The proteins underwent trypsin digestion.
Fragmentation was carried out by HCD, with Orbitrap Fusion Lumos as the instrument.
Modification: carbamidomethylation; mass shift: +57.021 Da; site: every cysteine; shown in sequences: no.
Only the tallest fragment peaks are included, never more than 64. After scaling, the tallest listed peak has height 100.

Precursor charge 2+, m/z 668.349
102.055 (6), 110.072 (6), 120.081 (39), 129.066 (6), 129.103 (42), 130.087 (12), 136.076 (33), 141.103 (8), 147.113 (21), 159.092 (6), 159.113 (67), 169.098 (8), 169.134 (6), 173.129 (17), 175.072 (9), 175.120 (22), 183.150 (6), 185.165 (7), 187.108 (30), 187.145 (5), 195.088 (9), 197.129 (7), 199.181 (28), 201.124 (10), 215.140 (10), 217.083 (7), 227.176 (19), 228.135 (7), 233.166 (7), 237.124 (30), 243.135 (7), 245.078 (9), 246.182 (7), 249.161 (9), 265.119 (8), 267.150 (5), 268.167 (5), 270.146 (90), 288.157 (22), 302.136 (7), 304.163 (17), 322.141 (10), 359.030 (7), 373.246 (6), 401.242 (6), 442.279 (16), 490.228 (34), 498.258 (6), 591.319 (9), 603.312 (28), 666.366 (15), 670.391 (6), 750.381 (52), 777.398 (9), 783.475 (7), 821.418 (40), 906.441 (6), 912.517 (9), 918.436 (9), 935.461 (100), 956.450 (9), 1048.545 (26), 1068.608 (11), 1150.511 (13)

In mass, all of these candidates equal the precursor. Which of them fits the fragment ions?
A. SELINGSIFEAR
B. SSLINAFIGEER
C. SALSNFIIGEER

Option B: SSLINAFIGEER. A count of matched b and y ions gives 2 for A, 11 for B and 4 for C.

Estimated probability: 99%
Annotation: 102.055 immonium E, 120.081 immonium F, 173.129 int(SL-CO), 175.072 b2, 175.120 y1, 199.181 int(LI-CO), 201.124 int(SL), 227.176 int(LI), 228.135 int(IN), 270.146 b3-H2O, 288.157 b3, 304.163 y2, 373.246 a4, 401.242 b4, 490.228 y4, 498.258 b5-NH3, 603.312 y5, 750.381 y6, 821.418 y7, 918.436 y8-NH3, 935.461 y8, 1048.545 y9
Further peaks fit a co-eluting peptide: TYGVELLDGPLR (2+, m/z 666.86): 265.119 b2, 322.141 b3, 442.279 y4, 670.391 y6, 783.475 y7, 912.517 y8, 1068.608 y10